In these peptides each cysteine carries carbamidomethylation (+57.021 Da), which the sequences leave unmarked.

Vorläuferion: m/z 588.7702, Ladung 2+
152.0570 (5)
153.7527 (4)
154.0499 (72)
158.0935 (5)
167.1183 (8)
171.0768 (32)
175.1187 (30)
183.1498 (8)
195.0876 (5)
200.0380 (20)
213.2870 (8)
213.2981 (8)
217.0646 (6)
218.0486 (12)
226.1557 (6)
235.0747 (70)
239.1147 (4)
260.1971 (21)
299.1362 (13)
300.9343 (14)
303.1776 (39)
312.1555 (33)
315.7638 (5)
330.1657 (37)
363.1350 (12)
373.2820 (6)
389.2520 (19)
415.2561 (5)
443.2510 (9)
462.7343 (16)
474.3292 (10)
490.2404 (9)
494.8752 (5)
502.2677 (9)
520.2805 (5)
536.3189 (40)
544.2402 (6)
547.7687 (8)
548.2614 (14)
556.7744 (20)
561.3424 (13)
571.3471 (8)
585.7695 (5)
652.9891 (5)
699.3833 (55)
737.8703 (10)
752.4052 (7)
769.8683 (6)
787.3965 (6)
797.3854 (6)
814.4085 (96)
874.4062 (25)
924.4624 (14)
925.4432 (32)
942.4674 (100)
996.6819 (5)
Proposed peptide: SM(+15.99)QDYFK(+86.04)R (confidence 90%)
Mods: oxidation on M2 and hydroxyisobutyrylation on K7 | Molecular formula: C51H77N13O17S | Calculated mass: 1175.5281 Da | Error: -1.9 ppm | Explained intensity: 54% | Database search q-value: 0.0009 | Neutral mass: 1175.526 Da | Stretches of unproven order: S1-M2
Annotated peaks:
y(1)+ 175.1187
y(2)+ 389.2520
y(3)+ 536.3189
y(4)+ 699.3833
y(5)+ 814.4085
y(6)+ 942.4674
b(2)+ 235.0747
b(3)+ 363.1350
y(1)-NH3+ 158.0935
y(5)-NH3+ 797.3854
y(6)-H2O+ 924.4624
y(6)-NH3+ 925.4432
y(6)-H2O++ 462.7343
b(2)-CH4SO+ 171.0768
b(2)-H2O+ 217.0646
b(3)-CH4SO+ 299.1362
prec-CH4SO++ 556.7744

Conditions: Experimental condition: organism: Botrytis cinerea; strain: B05.10; material: mycelium; genotype: wild type; medium: YEPD; extract: anti-lactyllysine enriched tryptic peptides. Enzymatic digestion was performed using trypsin. Which instrument and fragmentation? Q Exactive HF and HCD.